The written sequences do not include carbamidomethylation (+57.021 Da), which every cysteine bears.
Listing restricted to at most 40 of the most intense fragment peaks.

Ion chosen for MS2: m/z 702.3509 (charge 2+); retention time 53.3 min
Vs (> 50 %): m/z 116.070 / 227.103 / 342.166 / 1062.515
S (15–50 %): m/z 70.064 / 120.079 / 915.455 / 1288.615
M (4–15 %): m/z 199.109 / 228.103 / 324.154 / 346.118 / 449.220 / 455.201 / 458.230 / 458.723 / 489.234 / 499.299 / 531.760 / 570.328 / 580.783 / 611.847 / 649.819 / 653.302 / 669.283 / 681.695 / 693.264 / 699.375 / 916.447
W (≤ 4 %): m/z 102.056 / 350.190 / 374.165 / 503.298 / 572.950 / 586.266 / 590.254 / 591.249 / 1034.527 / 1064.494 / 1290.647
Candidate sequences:
  RAATVAETDFPEP, fairly confident
Chemical formula: C61H94N16O22
Precursor mass error: +10.2 ppm
Share of listed intensity explained: 83%
Cleavages seen: 6 of 12
Organism: Haloferax mediterranei
Specificity: one end was not made by the enzyme
Peaks accounted for:
Imm-P	70.06
Imm-E	102.06
y1	116.07
Imm-F	120.08
y2-H2O	227.10
y2-H2O iso1	228.10
y3-H2O	324.15
y3	342.17
b7²⁺	350.19
b9-H2O²⁺	449.22
b9²⁺	458.23
y4	489.23
b5	499.30
b10²⁺	531.76
b6	570.33
b7	699.38
b9	915.46
a10	1034.53
b10	1062.52
b12	1288.62

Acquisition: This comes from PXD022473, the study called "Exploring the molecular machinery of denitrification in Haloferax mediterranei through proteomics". The material is from Haloferax mediterranei ATCC 33500. The sample: strain: R-4 (ATCC 33500); material: membrane fraction (detergent micelles); genotype: wild type; treatment: anaerobic with 50 mM nitrate (denitrifying); time: 6 days anaerobic incubation; medium: 20% salt water with 0.5% yeast extract; extract: Triton X-100 solubilised membrane proteins; method: reversed-phase peptide LC, positive ESI QTOF, Auto MS/MS. Cleaved with trypsin. The spectra were recorded with CID fragmentation.